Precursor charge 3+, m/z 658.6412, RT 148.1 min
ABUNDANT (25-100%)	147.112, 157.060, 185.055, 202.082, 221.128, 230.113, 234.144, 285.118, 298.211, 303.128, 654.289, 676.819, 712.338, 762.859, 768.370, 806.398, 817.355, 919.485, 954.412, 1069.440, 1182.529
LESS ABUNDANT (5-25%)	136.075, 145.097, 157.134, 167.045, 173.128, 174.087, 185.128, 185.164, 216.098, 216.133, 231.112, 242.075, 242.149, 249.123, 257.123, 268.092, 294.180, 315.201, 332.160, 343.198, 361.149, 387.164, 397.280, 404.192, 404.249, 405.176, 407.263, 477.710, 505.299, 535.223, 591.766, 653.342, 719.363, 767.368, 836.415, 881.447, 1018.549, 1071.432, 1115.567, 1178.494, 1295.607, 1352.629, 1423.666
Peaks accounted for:
- 147.112: y(1)
- 234.144: y(2)
- 404.249: y(4)
- 505.299: y(5)
- 654.289: y(6)
- 817.355: y(7)
- 954.412: y(8)
- 477.710: y(8)++
- 1069.440: y(9)
- 535.223: y(9)++
- 1182.529: y(10)
- 591.766: y(10)++
- 1295.607: y(11)
- 1352.629: y(12)
- 676.819: y(12)++
- 1423.666: y(13)
- 712.338: y(13)++
- 762.859: y(14)++
- 202.082: b(2)
- 303.128: b(3)
- 216.133: y(2)-H2O
- 185.055: b(2)-NH3
- 285.118: b(3)-H2O
- 174.087: a(2)
- 216.098: int NT
- 221.128: int TF-CO
- 230.113: int TAG
- 231.112: int TF-H2O
- 242.149: int AGL
- 249.123: int TF
- 343.198: int TAGL
- 136.075: Y immonium
Top hit: SNTFTAGLLDHYC(+45.99)TGLSK, probability 99%
Mods: methylthio (MMTS) blocking on C13 | Calculated mass: 1972.9023 Da | Bonds covered: 15 of 17 | Protein match: PH domain-containing protein YHR131C (YHR131C, P38835) | Order not fixed by the main ion series: S1-N2, G15-L16

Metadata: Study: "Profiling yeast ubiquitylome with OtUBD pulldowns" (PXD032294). The sample comes from Saccharomyces cerevisiae. Sample details: material: whole cell lysate, affinity pulldown eluate; medium: YPD; time: mid-exponential phase. Proteins were digested with trypsin. Acquisition instrument: Q Exactive.